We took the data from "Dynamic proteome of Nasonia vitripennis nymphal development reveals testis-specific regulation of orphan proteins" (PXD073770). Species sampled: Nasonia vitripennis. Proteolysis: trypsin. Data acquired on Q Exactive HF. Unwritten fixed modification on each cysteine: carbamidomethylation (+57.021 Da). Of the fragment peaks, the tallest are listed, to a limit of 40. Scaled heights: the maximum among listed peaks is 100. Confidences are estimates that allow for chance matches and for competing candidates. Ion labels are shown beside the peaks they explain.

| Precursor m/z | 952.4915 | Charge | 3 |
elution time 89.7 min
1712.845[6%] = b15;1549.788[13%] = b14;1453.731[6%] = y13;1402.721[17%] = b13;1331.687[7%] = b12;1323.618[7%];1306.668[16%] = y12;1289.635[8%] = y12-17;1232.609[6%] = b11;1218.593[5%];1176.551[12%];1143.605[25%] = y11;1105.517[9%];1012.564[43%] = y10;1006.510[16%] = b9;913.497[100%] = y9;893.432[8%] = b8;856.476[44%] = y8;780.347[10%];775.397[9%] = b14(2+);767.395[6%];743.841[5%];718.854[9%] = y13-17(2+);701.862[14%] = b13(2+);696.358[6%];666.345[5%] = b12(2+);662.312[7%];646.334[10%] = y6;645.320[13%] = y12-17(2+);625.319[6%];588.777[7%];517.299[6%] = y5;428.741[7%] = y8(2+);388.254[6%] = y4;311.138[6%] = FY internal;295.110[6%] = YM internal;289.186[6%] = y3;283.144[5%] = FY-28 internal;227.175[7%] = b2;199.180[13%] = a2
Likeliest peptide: ILN(deam)GELDHLPEVAFYMVGPIEEVAAK
Probability: 90%
Competing matches: none
Molecular formula: C131H203N29O40S
Calculated monoisotopic mass: 2854.4463 Da
Share of listed intensity explained: 84%
Bond coverage: 15 of 25
Protein match: ATP synthase subunit beta (A0A7M6UFJ1)
Position in protein: 485-510
Protein's organism: Nasonia vitripennis
Precursor neutral mass: 2854.453 Da